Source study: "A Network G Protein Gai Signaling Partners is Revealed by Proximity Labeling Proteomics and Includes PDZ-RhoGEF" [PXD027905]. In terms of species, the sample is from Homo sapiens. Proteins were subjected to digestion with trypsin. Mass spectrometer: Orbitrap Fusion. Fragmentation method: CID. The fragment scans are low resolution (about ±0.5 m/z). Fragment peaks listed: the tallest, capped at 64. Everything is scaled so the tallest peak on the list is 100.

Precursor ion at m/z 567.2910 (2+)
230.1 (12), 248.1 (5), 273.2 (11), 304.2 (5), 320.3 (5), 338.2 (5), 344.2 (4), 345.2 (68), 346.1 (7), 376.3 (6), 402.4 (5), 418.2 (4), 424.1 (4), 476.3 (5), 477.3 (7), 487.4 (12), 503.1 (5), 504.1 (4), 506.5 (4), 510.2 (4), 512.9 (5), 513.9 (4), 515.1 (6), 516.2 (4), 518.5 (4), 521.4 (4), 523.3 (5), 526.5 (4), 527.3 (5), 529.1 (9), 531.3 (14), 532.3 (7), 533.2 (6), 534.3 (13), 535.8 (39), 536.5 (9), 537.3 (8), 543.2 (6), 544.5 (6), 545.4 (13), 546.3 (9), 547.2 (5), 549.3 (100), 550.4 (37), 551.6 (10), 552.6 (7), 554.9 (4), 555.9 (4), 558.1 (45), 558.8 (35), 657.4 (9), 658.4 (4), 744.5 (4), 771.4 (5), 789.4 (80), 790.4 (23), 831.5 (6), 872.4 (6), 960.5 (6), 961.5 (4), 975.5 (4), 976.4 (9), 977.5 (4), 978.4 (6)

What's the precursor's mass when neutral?
Mass (neutral) 1132.567 Da, computed as (m/z − 1.00728) × 2.

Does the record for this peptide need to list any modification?
Yes. On the peptide: a TMT 6/10/11-plex tag on the N-terminus.

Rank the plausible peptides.
[+229.1629]-DPSQSQSR [0.90]

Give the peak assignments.
y(4)-H2O++	230.1
b(1)	345.2
y(4)	477.3
p-H2O++	558.1
b(4)	657.4
b(4) iso1	658.4
b(5)	744.5
y(7)-H2O	771.4
y(7)	789.4
y(7) iso1	790.4
b(6)	872.4

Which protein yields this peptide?
Trinucleotide repeat-containing gene 6C protein (TNRC6C, Q9HCJ0), residues 1496 to 1503.

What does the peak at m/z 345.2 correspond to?
The peak at m/z 345.2 is b(1): the first residue (D), charge 1+.

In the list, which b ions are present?
b1, b4, b5 and b6.

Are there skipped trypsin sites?
There are none.